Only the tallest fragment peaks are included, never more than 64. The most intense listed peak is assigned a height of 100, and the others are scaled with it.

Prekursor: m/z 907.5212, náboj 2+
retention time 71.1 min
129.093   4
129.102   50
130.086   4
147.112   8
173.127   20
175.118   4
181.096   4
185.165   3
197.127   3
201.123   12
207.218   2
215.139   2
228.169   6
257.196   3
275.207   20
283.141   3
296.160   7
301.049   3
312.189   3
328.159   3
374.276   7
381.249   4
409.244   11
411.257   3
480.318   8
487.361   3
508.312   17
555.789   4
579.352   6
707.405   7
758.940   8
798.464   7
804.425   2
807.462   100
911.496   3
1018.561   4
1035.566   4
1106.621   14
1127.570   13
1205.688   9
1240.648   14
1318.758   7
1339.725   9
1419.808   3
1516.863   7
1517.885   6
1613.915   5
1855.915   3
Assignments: 147.112: y1+ +K, 275.207: y2+ +K, 374.276: y3+ +V, 487.361: y4+ +I, 1035.566: y9+, 1106.621: y10+ +A, 1205.688: y11+ +V, 1318.758: y12+ +L, 1419.808: y13+ +T, 1516.863: y14+ +P, 758.940: y14++, 1613.915: y15+ +P, 807.462: y15++, 201.123: b2+ +TV, 129.102: y1-H2O+, 130.086: y1-NH3+, 257.196: y2-H2O+, 1018.561: y9-NH3+, 798.464: y15-H2O++, 173.127: a2+, 197.127: int. VP, 215.139: int. TL, 228.169: int. VK, 296.160: int. PPT, 312.189: int. PTL, 409.244: int. PPTL, 411.257: int. PTLV, 508.312: int. PPTLV
Hits:
- TVPPTLVAQGFSEIVKK - 99%
Precursor error: -3.9 ppm; Cleavages seen: 11 of 16; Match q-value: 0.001; From protein: Putative periplasmic serine endoprotease DegP-like (htrA, A0A0K2GGK4); Organism: Nitrospira moscoviensis; Measured neutral mass: 1813.028 Da; Specificity: one end was not made by the enzyme; Stretches of unproven order: T1-V2, Q9-E13

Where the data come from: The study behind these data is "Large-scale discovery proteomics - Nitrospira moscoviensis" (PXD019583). The sample analysed here came from Nitrospira moscoviensis. Sample conditions: run type: fraction series; strain: M-1; genome: NZ_CP011801.1; material: cells; medium: NOB mineral salts medium with nitrite; setting: membrane bioreactor, steady state; extract: soluble protein fraction, high pH reversed-phase fractionated; fraction: high pH fraction 6. Peptides were generated by digestion with trypsin. Spectra from Q Exactive.